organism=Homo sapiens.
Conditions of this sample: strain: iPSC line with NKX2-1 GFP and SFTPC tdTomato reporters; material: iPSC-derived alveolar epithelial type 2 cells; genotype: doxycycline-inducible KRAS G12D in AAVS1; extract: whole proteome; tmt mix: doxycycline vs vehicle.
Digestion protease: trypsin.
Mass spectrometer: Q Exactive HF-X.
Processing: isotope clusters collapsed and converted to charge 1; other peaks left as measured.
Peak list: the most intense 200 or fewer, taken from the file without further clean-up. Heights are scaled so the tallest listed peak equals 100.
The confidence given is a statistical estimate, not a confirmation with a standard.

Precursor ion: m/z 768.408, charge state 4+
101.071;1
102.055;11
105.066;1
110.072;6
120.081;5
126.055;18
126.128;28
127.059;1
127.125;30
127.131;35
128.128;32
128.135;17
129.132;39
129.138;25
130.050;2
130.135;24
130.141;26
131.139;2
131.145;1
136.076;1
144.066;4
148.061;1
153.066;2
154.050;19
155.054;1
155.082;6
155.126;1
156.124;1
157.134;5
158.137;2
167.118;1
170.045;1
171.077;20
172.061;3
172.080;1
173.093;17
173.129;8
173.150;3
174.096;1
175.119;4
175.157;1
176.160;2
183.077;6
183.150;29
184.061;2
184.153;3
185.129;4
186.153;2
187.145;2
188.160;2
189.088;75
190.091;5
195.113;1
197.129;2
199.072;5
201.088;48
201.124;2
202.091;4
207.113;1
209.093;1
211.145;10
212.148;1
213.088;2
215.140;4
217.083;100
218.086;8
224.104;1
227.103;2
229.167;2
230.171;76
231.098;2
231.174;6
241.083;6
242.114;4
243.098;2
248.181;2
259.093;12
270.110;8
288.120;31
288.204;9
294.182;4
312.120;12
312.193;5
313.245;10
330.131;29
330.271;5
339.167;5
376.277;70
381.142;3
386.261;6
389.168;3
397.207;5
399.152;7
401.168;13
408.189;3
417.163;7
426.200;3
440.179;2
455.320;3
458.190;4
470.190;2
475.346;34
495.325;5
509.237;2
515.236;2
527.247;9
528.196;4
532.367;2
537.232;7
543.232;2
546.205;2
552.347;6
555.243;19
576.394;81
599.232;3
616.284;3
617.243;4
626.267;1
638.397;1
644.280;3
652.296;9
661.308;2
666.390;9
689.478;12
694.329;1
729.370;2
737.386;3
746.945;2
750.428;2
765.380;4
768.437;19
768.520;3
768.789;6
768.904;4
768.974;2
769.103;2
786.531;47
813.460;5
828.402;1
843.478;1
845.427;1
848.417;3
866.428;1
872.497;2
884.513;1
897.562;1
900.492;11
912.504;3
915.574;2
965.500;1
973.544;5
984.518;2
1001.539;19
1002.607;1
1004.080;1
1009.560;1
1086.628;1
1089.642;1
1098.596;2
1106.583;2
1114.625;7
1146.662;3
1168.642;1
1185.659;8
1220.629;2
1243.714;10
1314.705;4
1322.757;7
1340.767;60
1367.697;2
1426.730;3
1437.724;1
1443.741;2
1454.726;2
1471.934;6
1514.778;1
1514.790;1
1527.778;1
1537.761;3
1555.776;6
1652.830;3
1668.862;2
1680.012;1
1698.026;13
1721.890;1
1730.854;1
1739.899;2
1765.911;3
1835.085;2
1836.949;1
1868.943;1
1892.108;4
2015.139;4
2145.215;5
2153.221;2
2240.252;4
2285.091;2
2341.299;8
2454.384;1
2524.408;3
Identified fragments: 376.277 = y1; 475.346 = y2; 576.394 = y3; 689.478 = y4; 786.531 = y5; 915.574 = y6; 1002.607 = y7; 1089.642 = y8; 1146.662 = y9; 1243.714 = y10; 1340.767 = y11; 1698.026 = y12; 1835.085 = y13; 1892.108 = y14; 2153.221 = y16; 2240.252 = y17; 2341.299 = y18; 2454.384 = y19; 217.083 = b2; 288.120 = b3; 417.163 = b4; 546.205 = b5; 617.243 = b6; 1730.854 = b14; 2285.091 = b20; 897.562 = y6-H2O; 1322.757 = y11-H2O; 1680.012 = y12-H2O; 199.072 = b2-H2O; 270.110 = b3-H2O; 399.152 = b4-H2O; 528.196 = b5-H2O; 599.232 = b6-H2O; 189.088 = a2; 389.168 = a4; 155.082 = int PG; 157.134 = int AI-CO; 167.118 = int PP-CO; 173.093 = int EA-CO; 173.129 = int TV-CO; 183.077 = int EA-H2O; 183.150 = int PI-CO; 185.129 = int AI; 187.145 = int IT-CO; 195.113 = int PP; 197.129 = int IT-H2O; 201.088 = int EA; 201.124 = int TV; 209.093 = int EP-H2O; 211.145 = int PI; 215.140 = int IT; 224.104 = int PGS-H2O; 227.103 = int EP; 231.098 = int EE-CO; 241.083 = int EE-H2O; 242.114 = int PGS; 259.093 = int EE; 294.182 = int PIT-H2O; 312.120 = int EAE-H2O; 312.193 = int PIT; 330.131 = int EAE; 339.167 = int PPGS; 401.168 = int AEEA; 426.200 = int PPGSS; 455.320 = int K[TMT6plex]P; 458.190 = int PGSSE; 495.325 = int HK[TMT6plex]; 552.347 = int GHK[TMT6plex]; 555.243 = int PPGSSE; 666.390 = int NGHK[TMT6plex]; 102.055 = imm. E; 110.072 = imm. H; 120.081 = imm. F; 230.171 = tag ion; 126.128 = reporter; 127.125 = reporter; 127.131 = reporter; 128.128 = reporter; 128.135 = reporter; 129.132 = reporter; 129.138 = reporter; 130.135 = reporter; 130.141 = reporter; 131.139 = reporter; 131.145 = reporter; 158.137 = int AI-CO 13C; 174.096 = int EA-CO 13C; 184.153 = int PI-CO 13C; 190.091 = a2 13C; 202.091 = int EA 13C; 212.148 = int PI 13C; 218.086 = b2 13C; 231.174 = tag ion 13C
Rank 1: SEAEEAITSFNGHK[TMT6plex]PPGSSEPITVK[TMT6plex] (99%)
Mods: a TMT 6/10/11-plex tag on K14 and a TMT 6/10/11-plex tag on K25 | Formula: C129[13C]8H218N32[15N]2O45 | Theoretical neutral mass: 3069.6024 Da | Explained intensity: 77% | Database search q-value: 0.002 | Organism: Homo sapiens | Observed mass: 3069.603 Da